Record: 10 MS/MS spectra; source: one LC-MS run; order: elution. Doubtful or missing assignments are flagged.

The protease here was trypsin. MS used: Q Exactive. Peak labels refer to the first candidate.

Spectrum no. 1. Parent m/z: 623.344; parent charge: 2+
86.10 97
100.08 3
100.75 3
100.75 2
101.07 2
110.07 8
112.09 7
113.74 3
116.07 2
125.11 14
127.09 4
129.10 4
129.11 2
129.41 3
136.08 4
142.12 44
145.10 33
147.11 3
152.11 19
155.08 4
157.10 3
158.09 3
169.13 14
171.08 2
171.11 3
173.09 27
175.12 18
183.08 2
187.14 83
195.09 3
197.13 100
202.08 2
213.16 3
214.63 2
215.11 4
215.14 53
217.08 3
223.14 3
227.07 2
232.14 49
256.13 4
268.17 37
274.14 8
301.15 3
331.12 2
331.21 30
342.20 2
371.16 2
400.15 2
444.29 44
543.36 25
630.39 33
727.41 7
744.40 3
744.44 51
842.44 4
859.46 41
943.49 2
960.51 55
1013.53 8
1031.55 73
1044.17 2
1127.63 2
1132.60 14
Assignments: none
Peptide: unidentified
Observed mass: 1244.673 Da

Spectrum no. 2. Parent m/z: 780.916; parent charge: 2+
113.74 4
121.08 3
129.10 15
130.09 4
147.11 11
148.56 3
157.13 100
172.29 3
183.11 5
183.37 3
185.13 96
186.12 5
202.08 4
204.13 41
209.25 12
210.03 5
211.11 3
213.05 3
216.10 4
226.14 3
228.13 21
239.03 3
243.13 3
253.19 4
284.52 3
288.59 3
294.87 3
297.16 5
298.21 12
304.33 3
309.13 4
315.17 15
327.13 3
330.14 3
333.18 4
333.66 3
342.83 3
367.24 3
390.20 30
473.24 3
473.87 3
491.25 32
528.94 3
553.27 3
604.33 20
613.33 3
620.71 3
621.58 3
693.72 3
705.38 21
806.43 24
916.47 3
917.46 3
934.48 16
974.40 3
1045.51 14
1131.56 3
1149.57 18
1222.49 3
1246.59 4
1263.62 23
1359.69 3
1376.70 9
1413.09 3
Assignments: {"a2": 157.13, "b2": 185.13, "y2": 204.13, "y5": 491.25, "y4": 390.20, "y8": 806.43, "y12": 1263.62, "internal-LN": 228.13, "y7": 705.38, "y6": 604.33, "y11": 1149.57, "y9": 934.48, "y3-H2O": 315.17, "y1-H2O": 129.10, "y10-NH3": 1045.51, "b3": 298.21, "y1": 147.11, "y13": 1376.70, "y2-H2O": 186.12, "y3": 333.18, "internal-SQ": 216.10, "y1-NH3": 130.09, "internal-NS": 202.08, "y12-NH3": 1246.59, "y11-H2O": 1131.56, "y9-H2O": 916.47, "y13-NH3": 1359.69, "y9-NH3": 917.46, "internal-NSQ": 330.14, "y5-H2O": 473.24}
Peptide: AILNSQQTTLTGEGK
How sure: 75%
Other contenders: something unlisted (25%)
Observed mass: 1559.817 Da

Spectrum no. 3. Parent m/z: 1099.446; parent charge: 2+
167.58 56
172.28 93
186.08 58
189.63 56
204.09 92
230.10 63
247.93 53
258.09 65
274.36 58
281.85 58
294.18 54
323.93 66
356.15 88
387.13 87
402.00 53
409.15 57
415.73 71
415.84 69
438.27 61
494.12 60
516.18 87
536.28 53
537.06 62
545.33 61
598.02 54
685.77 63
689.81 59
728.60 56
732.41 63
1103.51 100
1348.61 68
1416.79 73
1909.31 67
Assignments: {"y10": 1103.51, "internal-PQ[+0.9840]E": 356.15, "b4": 516.18, "b3": 387.13, "y13": 1348.61, "b2": 258.09, "a2": 230.10, "y2": 294.18, "y5": 536.28}
Peptide: C[+57.0215]PQ[+0.9840]EC[+57.0215]SSSTGPYSGYNGAFK
How sure: 80%
Other contenders: something unlisted (20%)
Observed mass: 2196.877 Da

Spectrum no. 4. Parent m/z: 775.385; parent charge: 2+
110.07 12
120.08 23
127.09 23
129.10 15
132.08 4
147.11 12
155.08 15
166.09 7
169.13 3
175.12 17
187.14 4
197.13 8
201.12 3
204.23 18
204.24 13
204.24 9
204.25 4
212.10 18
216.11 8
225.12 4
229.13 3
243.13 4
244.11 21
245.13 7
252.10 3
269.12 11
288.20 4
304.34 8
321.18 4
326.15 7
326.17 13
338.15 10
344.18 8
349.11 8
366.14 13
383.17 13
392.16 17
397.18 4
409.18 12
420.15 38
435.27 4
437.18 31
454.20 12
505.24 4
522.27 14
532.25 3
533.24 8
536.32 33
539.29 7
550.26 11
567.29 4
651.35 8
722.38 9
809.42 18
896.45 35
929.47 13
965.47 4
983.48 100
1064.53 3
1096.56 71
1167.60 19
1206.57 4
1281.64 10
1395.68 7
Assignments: {"y9": 983.48, "y10": 1096.56, "y8": 896.45, "y4": 536.32, "b5-NH3": 437.18, "a2": 127.09, "imm F": 120.08, "y11": 1167.60, "y7": 809.42, "internal-PN": 212.10, "y1": 175.12, "b2": 155.08, "b4-NH3": 366.14, "b4": 383.17, "b5": 454.20, "b6-NH3": 550.26, "b3": 269.12, "y12": 1281.64, "y6": 722.38, "y5": 651.35, "y13": 1395.68, "a6": 539.29, "internal-PNN": 326.15, "y3": 435.27, "y9-H2O": 965.47, "internal-PNNA": 397.18, "b6": 567.29, "y2": 288.20, "b3-NH3": 252.10, "internal-LS": 201.12}
Peptide: GPNNALSSSADTFLR
How sure: 75%
Other contenders: something unlisted (25%)
Observed mass: 1548.755 Da

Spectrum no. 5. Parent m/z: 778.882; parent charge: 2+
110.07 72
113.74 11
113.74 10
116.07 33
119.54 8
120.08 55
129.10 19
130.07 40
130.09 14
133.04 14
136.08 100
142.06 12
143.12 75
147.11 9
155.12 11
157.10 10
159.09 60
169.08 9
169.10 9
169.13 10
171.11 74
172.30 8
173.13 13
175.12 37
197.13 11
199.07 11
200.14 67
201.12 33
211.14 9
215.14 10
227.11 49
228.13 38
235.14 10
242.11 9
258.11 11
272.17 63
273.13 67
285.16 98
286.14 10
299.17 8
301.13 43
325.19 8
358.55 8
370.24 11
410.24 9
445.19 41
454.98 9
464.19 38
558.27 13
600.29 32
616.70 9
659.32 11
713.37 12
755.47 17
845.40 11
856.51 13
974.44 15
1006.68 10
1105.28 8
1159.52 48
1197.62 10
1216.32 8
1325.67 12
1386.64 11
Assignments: {"b3": 285.16, "a2": 143.12, "b2": 171.11, "imm H": 110.07, "imm W": 159.09, "y2": 227.11, "y10": 1159.52, "y4": 445.19, "y8": 974.44, "y5": 558.27, "y12": 1386.64, "y6": 659.32, "y7": 845.40, "internal-IGQ": 299.17}
Peptide: AVNIGQEWTISMHA
How sure: 99%
Other contenders: none in contention
Chemical formula: C68H105N19O21S; Calculated mass: 1555.7453 Da; Bonds covered: 9 of 13; Observed mass: 1555.749 Da; Stretches of unproven order: A1-V2, G5-Q6, S11-M12, H13-A14

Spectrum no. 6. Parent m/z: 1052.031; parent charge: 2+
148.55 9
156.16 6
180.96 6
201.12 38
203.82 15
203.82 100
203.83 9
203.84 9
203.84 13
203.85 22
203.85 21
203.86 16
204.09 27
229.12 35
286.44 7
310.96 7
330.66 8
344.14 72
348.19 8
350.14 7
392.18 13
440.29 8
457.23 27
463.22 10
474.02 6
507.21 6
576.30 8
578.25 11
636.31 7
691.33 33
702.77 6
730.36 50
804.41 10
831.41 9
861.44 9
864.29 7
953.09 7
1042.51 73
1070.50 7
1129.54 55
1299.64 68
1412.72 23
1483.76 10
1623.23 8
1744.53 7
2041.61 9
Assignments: none
Peptide: unassigned
Observed mass: 2102.047 Da

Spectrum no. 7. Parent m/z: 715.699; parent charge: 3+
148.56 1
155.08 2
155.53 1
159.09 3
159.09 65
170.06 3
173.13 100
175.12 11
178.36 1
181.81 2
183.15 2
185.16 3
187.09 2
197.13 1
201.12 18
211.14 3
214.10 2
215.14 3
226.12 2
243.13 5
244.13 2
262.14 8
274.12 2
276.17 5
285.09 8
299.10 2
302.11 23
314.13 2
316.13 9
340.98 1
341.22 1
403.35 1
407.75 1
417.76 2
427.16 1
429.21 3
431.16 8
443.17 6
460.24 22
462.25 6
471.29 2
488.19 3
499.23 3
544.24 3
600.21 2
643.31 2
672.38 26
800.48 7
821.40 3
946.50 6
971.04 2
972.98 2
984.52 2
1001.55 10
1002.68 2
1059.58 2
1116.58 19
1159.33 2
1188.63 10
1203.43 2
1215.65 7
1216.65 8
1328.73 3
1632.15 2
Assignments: {"a2": 173.13, "imm W": 159.09, "y5": 672.38, "internal-WD": 302.11, "y9": 1116.58, "b2": 201.12, "y1": 175.12, "y8": 1001.55, "internal-WE": 316.13, "y10 13C": 1216.65, "internal-DWE": 431.16, "y10": 1215.65, "y6": 800.48, "y3": 462.25, "y2": 276.17, "internal-EL": 243.13, "internal-WEL": 429.21, "y11": 1328.73, "internal-WDW": 488.19, "internal-DWEL": 544.24, "internal-EL-CO": 215.14, "internal-PI": 211.14, "internal-WD-CO": 274.12, "y15^2": 972.98, "internal-PI-CO": 183.15, "y8-NH3": 984.52}
Peptide: TVWDWELVN[+0.9840]SNKPIWTR
How sure: 98%
Other contenders: none in contention
Chemical formula: C100H145N25O28; Calculated mass: 2144.0691 Da; Bonds covered: 10 of 16; Observed mass: 2144.075 Da; Stretches of unproven order: T1-V2, W3-E6, S10-N11, P13-I14

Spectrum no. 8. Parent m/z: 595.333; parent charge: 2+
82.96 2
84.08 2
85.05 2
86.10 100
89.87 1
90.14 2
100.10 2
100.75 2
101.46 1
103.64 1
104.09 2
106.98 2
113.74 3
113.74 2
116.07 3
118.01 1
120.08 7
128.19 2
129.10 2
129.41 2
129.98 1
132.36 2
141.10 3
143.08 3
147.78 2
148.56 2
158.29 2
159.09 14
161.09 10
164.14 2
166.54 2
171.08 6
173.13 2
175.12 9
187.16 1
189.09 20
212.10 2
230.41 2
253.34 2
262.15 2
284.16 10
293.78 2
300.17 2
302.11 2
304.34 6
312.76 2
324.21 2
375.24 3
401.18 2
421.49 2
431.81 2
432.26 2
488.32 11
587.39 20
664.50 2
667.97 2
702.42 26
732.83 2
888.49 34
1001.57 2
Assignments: {"imm L/I": 86.10, "y7": 888.49, "y6": 702.42, "y5": 587.39, "b2": 189.09, "imm W": 159.09, "y4": 488.32, "a2": 161.09, "b3-H2O": 284.16, "y1": 175.12, "b2-H2O": 171.08, "y3": 375.24, "internal-IW": 300.17, "y2": 262.15, "internal-WDV": 401.18, "y8": 1001.57, "internal-WD": 302.11}
Peptide: TSIWDVLLSR
How sure: 99%
Other contenders: none in contention
Chemical formula: C54H88N14O16; Calculated mass: 1188.6503 Da; Bonds covered: 8 of 9; Observed mass: 1188.651 Da; Stretches of unproven order: T1-S2

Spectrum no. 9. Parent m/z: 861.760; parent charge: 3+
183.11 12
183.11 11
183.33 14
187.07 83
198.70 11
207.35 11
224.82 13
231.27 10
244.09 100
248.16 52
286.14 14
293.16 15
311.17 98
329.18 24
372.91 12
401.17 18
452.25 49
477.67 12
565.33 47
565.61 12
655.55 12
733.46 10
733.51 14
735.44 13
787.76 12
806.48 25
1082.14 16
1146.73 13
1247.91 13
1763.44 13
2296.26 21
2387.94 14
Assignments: {"b3": 244.09, "b2": 187.07, "y2": 248.16, "y4": 452.25, "y5": 565.33, "y8": 806.48, "internal-DGIN[+0.9840]": 401.17, "internal-DGI": 286.14, "y7": 735.44}
Peptide: ADGIN[+0.9840]DVEEFRVTEEAAAVLGFTK selected as M+1
How sure: 90%
Other contenders: none in contention
Chemical formula: C113H176N28O41; Calculated mass: 2581.2548 Da; Bonds covered: 7 of 23; Observed mass: 2582.258 Da (M+1 peak); Stretches of unproven order: A1-D2, I4-A16, A18-V19, G21-F22, T23-K24

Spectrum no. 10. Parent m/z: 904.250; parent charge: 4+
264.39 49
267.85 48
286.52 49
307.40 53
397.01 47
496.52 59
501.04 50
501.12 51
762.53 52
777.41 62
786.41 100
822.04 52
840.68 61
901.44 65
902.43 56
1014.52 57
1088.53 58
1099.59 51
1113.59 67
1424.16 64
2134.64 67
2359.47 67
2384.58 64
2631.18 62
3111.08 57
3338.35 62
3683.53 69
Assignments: {"y8": 786.41, "y11": 1113.59, "y9": 901.44, "y10": 1014.52}
Peptide: VPAHIVTIATLTGHAILAMGPAYSIVLDNGPAAQTK selected as M+2
How sure: 60%
Other contenders: something unlisted (40%)
Observed mass: 3612.971 Da (M+2 peak)